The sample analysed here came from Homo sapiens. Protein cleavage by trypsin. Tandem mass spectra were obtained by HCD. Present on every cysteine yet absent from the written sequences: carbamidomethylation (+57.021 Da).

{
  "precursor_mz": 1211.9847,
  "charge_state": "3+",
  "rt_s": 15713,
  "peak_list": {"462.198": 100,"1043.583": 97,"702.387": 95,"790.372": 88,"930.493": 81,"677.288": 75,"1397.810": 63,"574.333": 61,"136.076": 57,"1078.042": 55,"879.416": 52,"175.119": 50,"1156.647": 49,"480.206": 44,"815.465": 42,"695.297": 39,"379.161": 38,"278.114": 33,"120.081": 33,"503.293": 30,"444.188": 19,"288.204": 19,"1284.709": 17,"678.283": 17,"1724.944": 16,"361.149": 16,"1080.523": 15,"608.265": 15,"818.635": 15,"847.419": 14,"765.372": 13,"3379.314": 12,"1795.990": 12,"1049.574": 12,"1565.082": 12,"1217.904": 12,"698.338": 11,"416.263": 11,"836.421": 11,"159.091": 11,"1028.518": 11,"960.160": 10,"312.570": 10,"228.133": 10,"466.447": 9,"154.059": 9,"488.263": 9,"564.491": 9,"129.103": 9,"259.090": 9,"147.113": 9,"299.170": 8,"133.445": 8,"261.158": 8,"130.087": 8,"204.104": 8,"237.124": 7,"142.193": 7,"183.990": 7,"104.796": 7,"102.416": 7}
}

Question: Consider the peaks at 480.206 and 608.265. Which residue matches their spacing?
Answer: The difference is 128.059, which corresponds to glutamine (Q), residue mass 128.059.

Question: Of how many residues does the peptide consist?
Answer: It has 33 residues.

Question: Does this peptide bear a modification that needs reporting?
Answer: Yes. Modification(s): carbamylation on the N-terminus.

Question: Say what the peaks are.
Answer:
y1	175.119
y2	288.204
y3	416.263
y4	503.293
y5	574.333
y6	702.387
y7	815.465
y8	930.493
y9	1043.583
y10	1156.647
y11	1284.709
y12	1397.810
y15	1724.944
y16	1795.990
b2	278.114
b3	379.161
b4	480.206
b5	608.265
b6	695.297
b8	879.416
b3-H2O	361.149
b4-H2O	462.198
b6-H2O	677.288
b6-NH3	678.283
b7-H2O	790.372
internal-IN	228.133
internal-INA	299.170
Y immonium	136.076

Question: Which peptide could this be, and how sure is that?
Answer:
1) (carb)-AYTTQSLASVAYQINALANNVLQLLDIQASQLR 99%

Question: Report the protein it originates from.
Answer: Abl interactor 1 (ABI1, Q8IZP0), residues 52 to 84.